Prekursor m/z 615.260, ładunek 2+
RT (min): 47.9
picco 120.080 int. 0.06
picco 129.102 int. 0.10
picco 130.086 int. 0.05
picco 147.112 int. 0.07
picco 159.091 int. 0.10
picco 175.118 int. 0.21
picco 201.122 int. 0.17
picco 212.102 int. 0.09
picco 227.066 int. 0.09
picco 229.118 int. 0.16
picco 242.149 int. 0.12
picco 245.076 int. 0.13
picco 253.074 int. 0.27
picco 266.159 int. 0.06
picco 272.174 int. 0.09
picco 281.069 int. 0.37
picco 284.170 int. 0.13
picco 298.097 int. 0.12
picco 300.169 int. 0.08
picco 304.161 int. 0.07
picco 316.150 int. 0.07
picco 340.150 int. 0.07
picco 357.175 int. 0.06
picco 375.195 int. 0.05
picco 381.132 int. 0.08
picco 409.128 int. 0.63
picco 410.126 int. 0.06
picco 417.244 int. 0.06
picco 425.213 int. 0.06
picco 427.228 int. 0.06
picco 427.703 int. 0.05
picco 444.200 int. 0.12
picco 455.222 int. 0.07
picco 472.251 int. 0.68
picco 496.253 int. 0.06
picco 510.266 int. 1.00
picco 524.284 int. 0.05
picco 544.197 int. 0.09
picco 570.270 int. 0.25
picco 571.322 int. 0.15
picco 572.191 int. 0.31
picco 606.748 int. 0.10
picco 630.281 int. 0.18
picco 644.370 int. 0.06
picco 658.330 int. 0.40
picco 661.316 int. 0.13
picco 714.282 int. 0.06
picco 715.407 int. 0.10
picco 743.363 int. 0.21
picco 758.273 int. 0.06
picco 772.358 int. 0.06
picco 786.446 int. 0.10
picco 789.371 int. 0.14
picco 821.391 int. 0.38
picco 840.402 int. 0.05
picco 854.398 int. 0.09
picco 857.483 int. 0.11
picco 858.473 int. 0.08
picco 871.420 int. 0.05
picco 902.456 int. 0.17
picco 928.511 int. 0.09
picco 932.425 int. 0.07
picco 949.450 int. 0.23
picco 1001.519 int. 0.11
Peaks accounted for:
ion	m/z
y1 +R	175.118
y2 +E	304.161
y3 +A	375.195
y4 +P	472.251
y5 +W	658.330
y6 +Y	821.391
y7 +Q	949.450
b2 +C(pyrocam)H	281.069
b3 +Q	409.128
b4 +Y	572.191
b5 +W	758.273
y4-NH3	455.222
y7-NH3	932.425
a2	253.074
a3	381.132
a4	544.197
parent-NH3++	606.748
imm. W	159.091
Hits:
#1 C(pyrocam)HQYWPAER: medium, 75%
Neutral mass: 1228.505 Da

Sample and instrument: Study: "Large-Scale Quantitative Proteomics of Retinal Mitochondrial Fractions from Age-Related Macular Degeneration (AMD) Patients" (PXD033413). The material is from Homo sapiens. Conditions of this sample: material: retinal pigment epithelium, organelle-enriched fraction; clinical group: no AMD (Minnesota Grading System stage 1). Proteins were digested with trypsin. Instrument of acquisition: Orbitrap Fusion Lumos.